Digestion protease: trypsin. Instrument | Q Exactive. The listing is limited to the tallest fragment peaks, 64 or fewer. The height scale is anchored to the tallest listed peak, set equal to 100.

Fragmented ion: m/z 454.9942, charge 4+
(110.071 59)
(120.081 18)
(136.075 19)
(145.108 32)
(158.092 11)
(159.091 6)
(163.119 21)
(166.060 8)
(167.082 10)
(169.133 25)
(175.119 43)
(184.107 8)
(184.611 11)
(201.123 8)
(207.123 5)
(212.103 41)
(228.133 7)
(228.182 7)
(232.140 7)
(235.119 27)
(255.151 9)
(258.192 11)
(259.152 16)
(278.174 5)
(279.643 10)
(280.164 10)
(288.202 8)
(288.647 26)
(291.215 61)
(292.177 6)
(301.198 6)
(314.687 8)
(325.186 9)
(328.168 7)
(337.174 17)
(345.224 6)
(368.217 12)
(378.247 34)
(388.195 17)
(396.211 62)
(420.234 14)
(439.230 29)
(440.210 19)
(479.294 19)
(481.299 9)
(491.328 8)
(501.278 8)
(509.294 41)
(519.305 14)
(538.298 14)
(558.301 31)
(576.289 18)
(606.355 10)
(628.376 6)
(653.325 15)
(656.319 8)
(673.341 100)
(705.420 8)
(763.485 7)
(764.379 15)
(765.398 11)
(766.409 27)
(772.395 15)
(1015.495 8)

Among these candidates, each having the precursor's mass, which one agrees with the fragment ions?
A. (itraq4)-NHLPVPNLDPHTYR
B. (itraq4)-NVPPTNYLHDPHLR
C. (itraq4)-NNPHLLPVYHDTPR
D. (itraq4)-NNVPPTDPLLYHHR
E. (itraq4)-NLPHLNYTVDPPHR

(A)
Series b and y, matched ions: 12 for A, 4 for B, 2 for C, 4 for D and 3 for E.

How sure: 0.99
Fragment matches:
m/z 175.119: y1
m/z 439.230: y3
m/z 576.289: y4
m/z 288.647: y4++
m/z 673.341: y5
m/z 337.174: y5++
m/z 1015.495: y8
m/z 259.152: b1
m/z 396.211: b2
m/z 509.294: b3
m/z 255.151: b3++
m/z 705.420: b5
m/z 158.092: y1-NH3
m/z 279.643: y4-H2O++
m/z 656.319: y5-NH3
m/z 328.168: y5-H2O++
m/z 368.217: a2
m/z 481.299: a3
m/z 184.107: int PN-CO
m/z 207.123: int PH-CO
m/z 212.103: int PN
m/z 228.133: int NL
m/z 235.119: int PH
m/z 325.186: int PNL
m/z 110.071: imm. H
m/z 136.075: imm. Y
m/z 145.108: cleaved tag